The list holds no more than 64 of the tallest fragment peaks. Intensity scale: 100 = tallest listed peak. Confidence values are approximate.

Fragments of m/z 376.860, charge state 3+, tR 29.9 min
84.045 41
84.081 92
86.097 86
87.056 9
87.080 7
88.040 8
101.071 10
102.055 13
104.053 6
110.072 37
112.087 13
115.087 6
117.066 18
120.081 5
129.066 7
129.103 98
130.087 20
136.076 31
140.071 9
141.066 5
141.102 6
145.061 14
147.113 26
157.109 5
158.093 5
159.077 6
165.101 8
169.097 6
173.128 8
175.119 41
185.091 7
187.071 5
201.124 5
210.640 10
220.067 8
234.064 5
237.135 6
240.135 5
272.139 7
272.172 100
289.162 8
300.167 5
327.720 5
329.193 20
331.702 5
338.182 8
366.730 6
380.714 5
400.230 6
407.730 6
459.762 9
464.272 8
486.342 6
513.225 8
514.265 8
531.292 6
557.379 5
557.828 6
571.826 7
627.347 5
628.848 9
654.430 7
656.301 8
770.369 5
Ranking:
* SGSLKGPDDPR 95%
Molecular formula: C46H77N15O18; Calculated monoisotopic mass: 1127.5571 Da; Share of listed intensity explained: 41%; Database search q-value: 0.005; Measured neutral mass: 1127.558 Da; Residues the ladder does not order: S1-G2, S3-K5, G6-P7
Peak labels:
84.081	imm(K-NH3)
86.097	imm(L/I)
88.040	imm(D)
112.087	imm(R-NH3)
117.066	a2
145.061	b2
157.109	y1-H2O
158.093	y1-NH3
175.119	y1
272.172	y2
627.347	b7
656.301	y6

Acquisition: Species listed for the study: Homo sapiens and Mus musculus. Protease: trypsin. Which instrument? Q Exactive.